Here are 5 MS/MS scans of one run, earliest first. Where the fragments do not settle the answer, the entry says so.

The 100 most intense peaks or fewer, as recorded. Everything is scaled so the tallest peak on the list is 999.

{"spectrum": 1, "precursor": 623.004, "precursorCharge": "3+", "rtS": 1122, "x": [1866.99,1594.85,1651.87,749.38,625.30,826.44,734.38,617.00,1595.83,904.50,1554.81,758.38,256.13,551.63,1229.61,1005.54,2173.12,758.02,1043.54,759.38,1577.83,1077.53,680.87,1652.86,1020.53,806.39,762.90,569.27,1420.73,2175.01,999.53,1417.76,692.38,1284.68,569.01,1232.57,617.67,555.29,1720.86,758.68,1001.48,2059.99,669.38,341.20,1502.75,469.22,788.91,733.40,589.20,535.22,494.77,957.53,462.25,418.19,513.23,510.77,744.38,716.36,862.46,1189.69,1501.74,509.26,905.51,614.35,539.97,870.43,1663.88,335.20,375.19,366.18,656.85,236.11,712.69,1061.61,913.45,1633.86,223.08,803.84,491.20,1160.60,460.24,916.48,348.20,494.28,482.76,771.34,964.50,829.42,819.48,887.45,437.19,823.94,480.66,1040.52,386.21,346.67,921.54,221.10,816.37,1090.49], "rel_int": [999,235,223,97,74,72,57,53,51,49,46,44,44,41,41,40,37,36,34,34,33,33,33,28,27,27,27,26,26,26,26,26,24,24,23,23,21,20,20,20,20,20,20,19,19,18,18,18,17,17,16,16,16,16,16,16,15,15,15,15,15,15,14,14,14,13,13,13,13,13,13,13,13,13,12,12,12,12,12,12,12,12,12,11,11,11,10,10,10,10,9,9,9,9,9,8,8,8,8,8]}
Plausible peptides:
1. SKPH[Carbamidomethyl]LNIGTIGHVDHGK, 60%
2. SKPHLNIGTIGH[Carbamidomethyl]VDHGK, 15%
The site of the modification is ambiguous.
Fragment matches for the first candidate:
  341.20 y3
  555.29 y5
  346.67 y6++
  749.38 y7
  375.19 y7++
  862.46 y8
  1020.53 y10
  510.77 y10++
  680.87 y13++
  1554.81 y14
  1651.87 y15
  826.44 y15++
  734.38 b6
  904.50 b8
  1005.54 b9
  656.85 b12++
  1663.88 b15
  1720.86 b16
  366.18 y7-H2O++
  1229.61 y12-H2O
  1633.86 y15-H2O
  494.28 b9-H2O++
  494.77 b9-NH3++
  823.94 b15-NH3++
  617.00 prec-H2O+++
  1866.99 prec

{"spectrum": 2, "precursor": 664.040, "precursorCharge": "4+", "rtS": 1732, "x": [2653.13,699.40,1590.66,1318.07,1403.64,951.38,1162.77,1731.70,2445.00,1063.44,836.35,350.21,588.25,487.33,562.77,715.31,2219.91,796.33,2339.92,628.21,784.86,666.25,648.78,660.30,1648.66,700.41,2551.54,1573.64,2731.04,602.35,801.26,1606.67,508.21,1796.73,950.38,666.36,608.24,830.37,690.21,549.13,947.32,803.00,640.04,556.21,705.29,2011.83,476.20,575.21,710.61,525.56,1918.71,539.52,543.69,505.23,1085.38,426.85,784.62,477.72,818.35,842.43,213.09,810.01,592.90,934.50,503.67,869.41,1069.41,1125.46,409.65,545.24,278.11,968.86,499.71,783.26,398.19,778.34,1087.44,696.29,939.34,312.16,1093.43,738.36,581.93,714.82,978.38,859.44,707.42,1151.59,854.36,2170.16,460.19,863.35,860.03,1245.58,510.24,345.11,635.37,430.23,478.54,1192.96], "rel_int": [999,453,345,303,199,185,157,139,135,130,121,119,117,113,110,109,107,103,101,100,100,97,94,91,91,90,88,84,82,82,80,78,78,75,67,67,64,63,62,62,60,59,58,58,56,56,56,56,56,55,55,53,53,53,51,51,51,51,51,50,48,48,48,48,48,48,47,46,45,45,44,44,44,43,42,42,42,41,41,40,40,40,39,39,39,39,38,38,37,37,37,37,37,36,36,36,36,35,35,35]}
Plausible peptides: no peptide assigned

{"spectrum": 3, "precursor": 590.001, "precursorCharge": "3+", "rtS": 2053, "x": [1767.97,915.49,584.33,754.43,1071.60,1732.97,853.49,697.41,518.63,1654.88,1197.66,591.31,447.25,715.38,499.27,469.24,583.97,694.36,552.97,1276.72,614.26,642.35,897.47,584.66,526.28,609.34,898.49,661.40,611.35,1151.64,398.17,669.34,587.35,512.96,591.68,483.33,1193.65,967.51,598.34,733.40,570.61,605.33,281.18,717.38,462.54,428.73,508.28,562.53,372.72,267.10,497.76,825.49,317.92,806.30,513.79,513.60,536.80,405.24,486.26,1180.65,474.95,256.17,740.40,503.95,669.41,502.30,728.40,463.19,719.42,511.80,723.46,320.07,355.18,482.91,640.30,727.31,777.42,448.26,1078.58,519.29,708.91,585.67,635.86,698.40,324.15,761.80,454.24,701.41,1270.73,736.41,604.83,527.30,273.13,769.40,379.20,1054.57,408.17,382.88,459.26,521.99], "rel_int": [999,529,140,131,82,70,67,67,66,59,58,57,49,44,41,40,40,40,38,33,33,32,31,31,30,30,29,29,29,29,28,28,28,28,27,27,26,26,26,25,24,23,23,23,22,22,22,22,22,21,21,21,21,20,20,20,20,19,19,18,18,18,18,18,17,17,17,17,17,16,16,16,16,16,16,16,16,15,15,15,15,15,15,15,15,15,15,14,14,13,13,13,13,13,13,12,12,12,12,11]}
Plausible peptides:
1. ITHFVVGVGT[Dehydrated]GGTISGVGK, 55%
2. ITHFVVGVGTGGT[Dehydrated]ISGVGK, 25%
The site of the modification is ambiguous.
Fragment matches for the first candidate:
  447.25 y5
  661.40 y7
  915.49 y11
  1071.60 y13
  708.91 y16++
  777.42 y17++
  518.63 y17+++
  1654.88 y18
  499.27 b4
  598.34 b5
  697.41 b6
  754.43 b7
  853.49 b8
  604.83 b13++
  733.40 b16++
  897.47 y11-H2O
  1054.57 y13-NH3
  527.30 y13-H2O++
  736.41 b7-H2O
  584.33 prec-NH3+++
  256.17 internal VVG
  448.26 y5 isotope
  584.66 prec-NH3+++ isotope

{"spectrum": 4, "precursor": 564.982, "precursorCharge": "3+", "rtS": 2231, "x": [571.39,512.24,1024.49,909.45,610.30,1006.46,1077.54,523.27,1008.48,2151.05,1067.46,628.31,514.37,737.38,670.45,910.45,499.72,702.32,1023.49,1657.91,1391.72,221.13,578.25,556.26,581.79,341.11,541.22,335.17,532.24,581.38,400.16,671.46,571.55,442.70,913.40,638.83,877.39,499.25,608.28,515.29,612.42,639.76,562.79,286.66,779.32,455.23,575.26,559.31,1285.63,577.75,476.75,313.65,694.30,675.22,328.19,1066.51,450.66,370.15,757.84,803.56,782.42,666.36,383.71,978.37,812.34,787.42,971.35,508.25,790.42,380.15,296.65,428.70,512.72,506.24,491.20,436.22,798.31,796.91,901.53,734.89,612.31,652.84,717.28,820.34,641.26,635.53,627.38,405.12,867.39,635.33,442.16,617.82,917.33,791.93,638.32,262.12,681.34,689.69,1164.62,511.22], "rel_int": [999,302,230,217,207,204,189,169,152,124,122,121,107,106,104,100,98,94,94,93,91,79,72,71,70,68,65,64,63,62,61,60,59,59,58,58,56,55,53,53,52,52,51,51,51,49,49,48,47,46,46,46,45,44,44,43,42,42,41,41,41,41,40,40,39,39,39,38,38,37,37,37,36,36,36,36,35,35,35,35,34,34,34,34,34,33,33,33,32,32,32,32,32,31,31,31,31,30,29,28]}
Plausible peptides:
1. ILD[Dehydrated]RGEAGDNVGLLLR, 20%
2. ILDRGE[Dehydrated]AGDNVGLLLR, 15%
The site of the modification is ambiguous.
Fragment matches for the first candidate:
  514.37 y4
  571.39 y5
  670.45 y6
  790.42 y15++
  666.36 b6
  737.38 b7
  909.45 b9
  455.23 b9++
  1023.49 b10
  512.24 b10++
  1006.46 b10-NH3
  581.79 b12-NH3++
  638.32 b13-NH3++
  559.31 prec-NH3+++
  671.46 y6 isotope
  910.45 b9 isotope

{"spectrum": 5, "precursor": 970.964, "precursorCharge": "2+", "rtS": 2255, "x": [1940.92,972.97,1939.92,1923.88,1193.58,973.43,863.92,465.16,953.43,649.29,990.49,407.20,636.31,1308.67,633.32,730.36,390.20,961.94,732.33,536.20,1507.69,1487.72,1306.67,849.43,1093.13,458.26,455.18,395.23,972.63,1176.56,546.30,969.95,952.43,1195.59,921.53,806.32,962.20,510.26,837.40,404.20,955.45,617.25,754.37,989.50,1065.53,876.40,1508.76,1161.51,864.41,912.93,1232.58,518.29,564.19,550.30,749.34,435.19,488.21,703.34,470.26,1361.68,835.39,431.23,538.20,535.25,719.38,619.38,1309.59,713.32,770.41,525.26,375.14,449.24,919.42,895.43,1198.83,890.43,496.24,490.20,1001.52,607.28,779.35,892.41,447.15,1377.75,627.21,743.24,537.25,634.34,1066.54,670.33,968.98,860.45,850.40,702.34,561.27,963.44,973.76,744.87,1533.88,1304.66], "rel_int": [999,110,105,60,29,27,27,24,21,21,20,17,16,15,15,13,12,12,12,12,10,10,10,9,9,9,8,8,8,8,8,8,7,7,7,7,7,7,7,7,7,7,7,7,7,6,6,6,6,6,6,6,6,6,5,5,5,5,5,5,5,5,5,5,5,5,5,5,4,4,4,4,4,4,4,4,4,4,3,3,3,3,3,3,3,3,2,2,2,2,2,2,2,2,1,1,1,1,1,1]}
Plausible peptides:
1. VDGYEALQLGFDDKNEK, 90%
Theoretical neutral mass: 1939.9163 Da
Peptide ends: one end was not made by the enzyme
Order not shown by the fragments: V1-D2, G3-Y4, E5-A6, L7-Q8, N15-K17
Fragment matches:
  390.20 y3
  518.29 y4
  633.32 y5
  895.43 y7
  952.43 y8
  1065.53 y9
  1306.67 y11
  863.92 y15++
  435.19 b4
  876.40 b8
  989.50 b9
  1193.58 b11
  744.87 y13-H2O++
  912.93 y16-NH3++
  617.25 b6-H2O
  1176.56 b11-NH3
  407.20 a4
  961.94 prec-H2O++
  1940.92 prec
  1066.54 y9 isotope

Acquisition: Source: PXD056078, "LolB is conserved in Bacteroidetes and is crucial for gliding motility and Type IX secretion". The biological source of the sample is Flavobacterium johnsoniae. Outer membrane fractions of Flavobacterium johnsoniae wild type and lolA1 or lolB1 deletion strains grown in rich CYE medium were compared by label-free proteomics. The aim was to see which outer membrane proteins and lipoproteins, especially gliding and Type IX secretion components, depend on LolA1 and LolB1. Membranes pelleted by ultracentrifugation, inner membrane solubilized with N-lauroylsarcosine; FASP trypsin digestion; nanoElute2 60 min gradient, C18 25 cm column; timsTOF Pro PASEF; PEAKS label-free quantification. The digestion used trypsin. Mass spectrometer used: timsTOF Pro.